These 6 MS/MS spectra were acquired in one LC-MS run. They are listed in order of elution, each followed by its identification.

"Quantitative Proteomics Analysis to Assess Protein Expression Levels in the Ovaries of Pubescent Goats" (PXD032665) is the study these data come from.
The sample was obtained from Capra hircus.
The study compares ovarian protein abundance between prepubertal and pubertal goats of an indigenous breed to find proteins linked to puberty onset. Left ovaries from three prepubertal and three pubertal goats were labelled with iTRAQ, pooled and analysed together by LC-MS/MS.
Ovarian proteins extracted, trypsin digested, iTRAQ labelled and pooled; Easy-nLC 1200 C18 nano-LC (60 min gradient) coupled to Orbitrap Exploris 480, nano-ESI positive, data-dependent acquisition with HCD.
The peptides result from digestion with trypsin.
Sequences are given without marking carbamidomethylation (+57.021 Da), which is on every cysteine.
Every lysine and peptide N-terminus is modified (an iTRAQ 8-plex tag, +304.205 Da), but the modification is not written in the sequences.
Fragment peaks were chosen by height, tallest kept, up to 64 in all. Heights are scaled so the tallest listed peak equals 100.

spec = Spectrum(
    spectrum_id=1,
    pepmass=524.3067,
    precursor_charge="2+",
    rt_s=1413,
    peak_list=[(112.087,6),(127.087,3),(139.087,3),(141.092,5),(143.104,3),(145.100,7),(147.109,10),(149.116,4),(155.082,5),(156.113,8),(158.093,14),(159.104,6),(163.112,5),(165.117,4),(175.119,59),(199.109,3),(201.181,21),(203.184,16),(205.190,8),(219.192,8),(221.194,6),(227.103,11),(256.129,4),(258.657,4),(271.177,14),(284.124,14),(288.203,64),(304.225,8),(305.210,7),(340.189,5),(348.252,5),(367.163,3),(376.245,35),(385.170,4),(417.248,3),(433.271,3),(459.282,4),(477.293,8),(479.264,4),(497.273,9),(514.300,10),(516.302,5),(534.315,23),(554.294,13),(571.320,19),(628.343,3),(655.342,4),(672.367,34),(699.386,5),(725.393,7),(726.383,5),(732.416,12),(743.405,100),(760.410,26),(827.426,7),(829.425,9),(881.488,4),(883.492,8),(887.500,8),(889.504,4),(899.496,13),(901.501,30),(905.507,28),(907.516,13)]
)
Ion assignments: 175.119 (y1+ +R), 288.203 (y2+ +L), 417.248 (y3+ +E), 514.300 (y4+ +P), 571.320 (y5+ +G), 672.367 (y6+ +T), 376.245 (b1+ +A), 477.293 (b2+ +T), 534.315 (b3+ +G), 760.410 (b5+ +PE), 158.093 (y1-NH3+), 271.177 (y2-NH3+), 497.273 (y4-NH3+), 554.294 (y5-NH3+), 655.342 (y6-NH3+), 459.282 (b2-H2O+), 516.302 (b3-H2O+), 348.252 (a1+), 732.416 (a5+), 127.087 (internal GP-CO), 155.082 (internal GP), 199.109 (internal PE-CO), 227.103 (internal PE), 256.129 (internal TGP), 284.124 (internal GPE), 340.189 (internal PEL), 385.170 (internal TGPE), 112.087 (imm R-NH3), 305.210 (cleaved tag)
Top hit: ATGPELR, probability 99%
PTMs: only the fixed ones; Source protein: Queuosine 5'-phosphate N-glycosylase/hydrolase (QNG1, A0A452FIJ0); Residues: 39-45; Organism: Capra hircus; Order not fixed by the main ion series: none

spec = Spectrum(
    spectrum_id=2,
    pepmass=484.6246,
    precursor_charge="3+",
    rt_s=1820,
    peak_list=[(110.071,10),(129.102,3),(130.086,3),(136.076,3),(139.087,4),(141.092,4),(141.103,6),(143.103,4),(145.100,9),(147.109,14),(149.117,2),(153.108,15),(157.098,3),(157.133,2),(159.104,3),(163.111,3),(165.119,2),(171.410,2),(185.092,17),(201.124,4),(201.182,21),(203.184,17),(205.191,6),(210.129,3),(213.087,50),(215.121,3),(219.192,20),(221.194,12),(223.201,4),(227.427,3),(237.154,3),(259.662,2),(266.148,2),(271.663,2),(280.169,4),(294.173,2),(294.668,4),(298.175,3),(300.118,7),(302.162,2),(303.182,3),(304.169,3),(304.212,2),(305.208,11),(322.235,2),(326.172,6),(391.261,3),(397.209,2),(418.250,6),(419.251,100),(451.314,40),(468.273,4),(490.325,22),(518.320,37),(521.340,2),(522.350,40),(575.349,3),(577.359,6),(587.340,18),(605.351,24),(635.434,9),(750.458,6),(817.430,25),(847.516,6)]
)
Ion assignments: 451.314 (y1+ +K), 522.350 (y2+ +A), 635.434 (y3+ +I), 750.458 (y4+ +D), 847.516 (y5+ +P), 419.251 (b1+ +N), 518.320 (b2+ +V), 605.351 (b3+ +S), 817.430 (b5+ +PD), 587.340 (b3-H2O+), 391.261 (a1+), 490.325 (a2+), 577.359 (a3+), 157.098 (internal SP-CO), 185.092 (internal SP), 213.087 (internal PD), 300.118 (internal SPD), 305.208 (cleaved tag)
Top hit: NVSPDIAK, probability 99%
PTMs: only the fixed ones; Order not fixed by the main ion series: none

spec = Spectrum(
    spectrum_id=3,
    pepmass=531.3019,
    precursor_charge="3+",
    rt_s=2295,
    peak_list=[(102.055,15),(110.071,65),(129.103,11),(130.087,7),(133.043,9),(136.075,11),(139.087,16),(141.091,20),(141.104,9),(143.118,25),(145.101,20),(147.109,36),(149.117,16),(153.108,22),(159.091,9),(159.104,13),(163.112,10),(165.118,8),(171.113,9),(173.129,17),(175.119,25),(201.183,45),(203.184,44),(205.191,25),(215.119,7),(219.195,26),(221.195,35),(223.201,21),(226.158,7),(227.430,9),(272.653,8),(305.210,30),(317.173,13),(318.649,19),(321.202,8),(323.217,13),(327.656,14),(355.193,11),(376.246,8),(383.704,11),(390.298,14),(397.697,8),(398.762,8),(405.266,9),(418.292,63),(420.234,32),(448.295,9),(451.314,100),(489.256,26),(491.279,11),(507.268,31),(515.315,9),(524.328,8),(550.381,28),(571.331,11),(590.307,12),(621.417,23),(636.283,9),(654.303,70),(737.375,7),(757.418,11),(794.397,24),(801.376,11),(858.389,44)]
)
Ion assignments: 451.314 (y1+ +K), 226.158 (y1++), 550.381 (y2+ +V), 621.417 (y3+ +A), 420.234 (b1+ +D), 507.268 (b2+ +S), 654.303 (b3+ +M(+15.99)), 801.376 (b4+ +F), 858.389 (b5+ +G), 489.256 (b2-H2O+), 590.307 (b3-CH4SO+), 636.283 (b3-H2O+), 737.375 (b4-CH4SO+), 794.397 (b5-CH4SO+), 305.210 (cleaved tag)
Top hit: DSM(+15.99)FGIAVK, probability 99%
PTMs: oxidation on M3; Order not fixed by the main ion series: none

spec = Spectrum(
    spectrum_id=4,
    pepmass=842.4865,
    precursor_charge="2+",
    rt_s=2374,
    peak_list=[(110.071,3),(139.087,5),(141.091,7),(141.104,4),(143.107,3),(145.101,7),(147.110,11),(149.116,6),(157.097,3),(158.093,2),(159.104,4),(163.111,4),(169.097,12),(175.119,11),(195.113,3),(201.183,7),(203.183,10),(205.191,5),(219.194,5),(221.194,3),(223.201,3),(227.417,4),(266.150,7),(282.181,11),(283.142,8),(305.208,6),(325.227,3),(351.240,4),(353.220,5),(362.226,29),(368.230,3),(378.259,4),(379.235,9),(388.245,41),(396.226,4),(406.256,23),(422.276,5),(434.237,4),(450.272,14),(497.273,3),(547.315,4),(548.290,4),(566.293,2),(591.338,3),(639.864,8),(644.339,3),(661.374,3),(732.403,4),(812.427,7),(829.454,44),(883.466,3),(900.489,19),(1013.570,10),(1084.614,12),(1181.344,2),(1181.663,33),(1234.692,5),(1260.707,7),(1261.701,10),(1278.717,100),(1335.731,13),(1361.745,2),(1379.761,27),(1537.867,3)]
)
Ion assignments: 175.119 (y1+ +R), 434.237 (y4+ +TSA), 547.315 (y5+ +L), 732.403 (y7+ +AN), 829.454 (y8+ +P), 900.489 (y9+ +A), 1013.570 (y10+ +L), 1084.614 (y11+ +A), 1181.663 (y12+ +P), 591.338 (y12++), 1278.717 (y13+ +P), 639.864 (y13++), 406.256 (b1+ +T), 158.093 (y1-NH3+), 644.339 (y6-NH3+), 812.427 (y8-NH3+), 883.466 (y9-NH3+), 1260.707 (y13-H2O+), 1261.701 (y13-NH3+), 141.104 (internal PA-CO), 169.097 (internal PA), 195.113 (internal PP), 266.150 (internal PPA), 282.181 (internal PAL), 283.142 (internal PAN), 353.220 (internal PALA), 379.235 (internal PPAL), 396.226 (internal PANL), 450.272 (internal PPALA), 497.273 (internal PANLT)
Top hit: TPPALAPANLTSAR, probability 99%
PTMs: only the fixed ones; Order not fixed by the main ion series: A8-N9, T11-A13

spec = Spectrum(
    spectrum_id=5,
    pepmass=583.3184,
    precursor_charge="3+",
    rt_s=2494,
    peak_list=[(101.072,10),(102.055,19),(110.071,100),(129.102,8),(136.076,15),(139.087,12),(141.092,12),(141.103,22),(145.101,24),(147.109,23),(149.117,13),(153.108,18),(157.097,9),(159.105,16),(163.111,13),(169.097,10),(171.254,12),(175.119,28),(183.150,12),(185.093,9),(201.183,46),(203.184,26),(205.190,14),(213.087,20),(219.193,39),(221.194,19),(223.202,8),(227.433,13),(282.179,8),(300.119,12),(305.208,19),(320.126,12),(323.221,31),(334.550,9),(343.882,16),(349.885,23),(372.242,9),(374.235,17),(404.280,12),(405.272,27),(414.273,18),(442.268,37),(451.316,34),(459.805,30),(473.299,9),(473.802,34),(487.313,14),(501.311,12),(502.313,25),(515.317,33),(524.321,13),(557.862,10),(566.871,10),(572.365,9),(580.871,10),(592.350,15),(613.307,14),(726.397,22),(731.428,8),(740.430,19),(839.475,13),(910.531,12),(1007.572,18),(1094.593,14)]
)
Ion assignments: 175.119 (y1+ +R), 613.307 (y4+ +YQF), 726.397 (y5+ +L), 839.475 (y6+ +L), 910.531 (y7+ +A), 1007.572 (y8+ +P), 1094.593 (y9+ +S), 442.268 (b1+ +H), 414.273 (a1+), 282.179 (internal PAL), 300.119 (internal PDS), 101.072 (imm Q), 110.071 (imm H), 136.076 (imm Y)
Top hit: HPDSPALLYQFR, probability 99%
PTMs: only the fixed ones; Order not fixed by the main ion series: P2-D3, Y9-F11

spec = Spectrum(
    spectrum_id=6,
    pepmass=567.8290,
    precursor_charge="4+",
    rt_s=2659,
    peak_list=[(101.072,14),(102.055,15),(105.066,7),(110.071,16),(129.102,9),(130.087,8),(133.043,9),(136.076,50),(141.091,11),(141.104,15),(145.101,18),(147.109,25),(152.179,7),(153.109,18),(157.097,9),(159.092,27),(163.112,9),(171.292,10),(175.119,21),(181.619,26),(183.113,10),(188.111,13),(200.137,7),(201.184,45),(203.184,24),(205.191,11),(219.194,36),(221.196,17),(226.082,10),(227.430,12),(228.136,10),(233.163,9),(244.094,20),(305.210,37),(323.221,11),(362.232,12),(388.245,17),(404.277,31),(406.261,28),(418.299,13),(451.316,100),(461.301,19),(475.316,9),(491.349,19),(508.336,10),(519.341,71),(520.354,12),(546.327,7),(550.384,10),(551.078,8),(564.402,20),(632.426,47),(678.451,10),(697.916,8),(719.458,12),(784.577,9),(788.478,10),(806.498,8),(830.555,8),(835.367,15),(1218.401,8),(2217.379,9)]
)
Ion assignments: 451.316 (y1+ +K), 564.402 (y2+ +L), 678.451 (y3+ +N), 406.261 (b1+ +T), 519.341 (b2+ +L), 632.426 (b3+ +I), 719.458 (b4+ +S), 806.498 (b5+ +S), 788.478 (b5-H2O+), 491.349 (a2+), 101.072 (imm Q), 102.055 (imm E), 305.210 (cleaved tag)
Top hit: TLISSSNENLVQNLK, probability 99%
PTMs: only the fixed ones; Source protein: Lipid-binding serum glycoprotein N-terminal domain-containing protein (LOC102171351, A0A452DYF3); Residues: 137-151; Organism: Capra hircus; Order not fixed by the main ion series: S6-Q12